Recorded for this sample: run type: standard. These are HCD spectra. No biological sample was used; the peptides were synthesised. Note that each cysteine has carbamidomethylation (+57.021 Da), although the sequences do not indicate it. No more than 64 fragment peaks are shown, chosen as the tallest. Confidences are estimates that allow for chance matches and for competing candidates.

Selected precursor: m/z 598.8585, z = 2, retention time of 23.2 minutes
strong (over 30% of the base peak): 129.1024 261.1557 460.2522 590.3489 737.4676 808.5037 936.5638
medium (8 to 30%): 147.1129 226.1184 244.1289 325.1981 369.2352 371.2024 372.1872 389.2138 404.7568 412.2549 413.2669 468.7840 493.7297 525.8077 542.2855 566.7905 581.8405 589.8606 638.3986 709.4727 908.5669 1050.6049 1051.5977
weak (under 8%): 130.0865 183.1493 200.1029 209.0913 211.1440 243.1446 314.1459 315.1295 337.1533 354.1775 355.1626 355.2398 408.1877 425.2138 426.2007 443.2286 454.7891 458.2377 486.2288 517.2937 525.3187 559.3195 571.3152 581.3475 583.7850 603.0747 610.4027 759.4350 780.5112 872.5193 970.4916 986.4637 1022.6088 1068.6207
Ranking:
- PARISLVAQNK (0.99)
Modified residues: none; Formula: C52H93N17O15; Error: -1.1 ppm; Matched intensity: 76%; Neutral mass: 1195.702 Da
Ion assignments: y_1-18 = 129.1024; y_1-17 = 130.0865; y_1 = 147.1129; int AQ = 200.1029; y_2-18 = 243.1446; y_2-17 = 244.1289; y_2 = 261.1557; int AQN = 314.1459; b_3 = 325.1981; b_7(2+) = 369.2352; y_3-18 = 371.2024; y_3-17 = 372.1872; y_3 = 389.2138; b_8(2+) = 404.7568; int LVAQ = 412.2549; y_4-17 = 443.2286; y_4 = 460.2522; b_9(2+) = 468.7840; b_10-17(2+) = 517.2937; b_5 = 525.3187; b_10(2+) = 525.8077; y_5 = 559.3195; p-17(2+) = 590.3489; a_6 = 610.4027; b_6 = 638.3986; a_7 = 709.4727; b_7 = 737.4676; y_7 = 759.4350; a_8 = 780.5112; b_8 = 808.5037; y_8 = 872.5193; a_9 = 908.5669; b_9 = 936.5638; a_10 = 1022.6088; b_10 = 1050.6049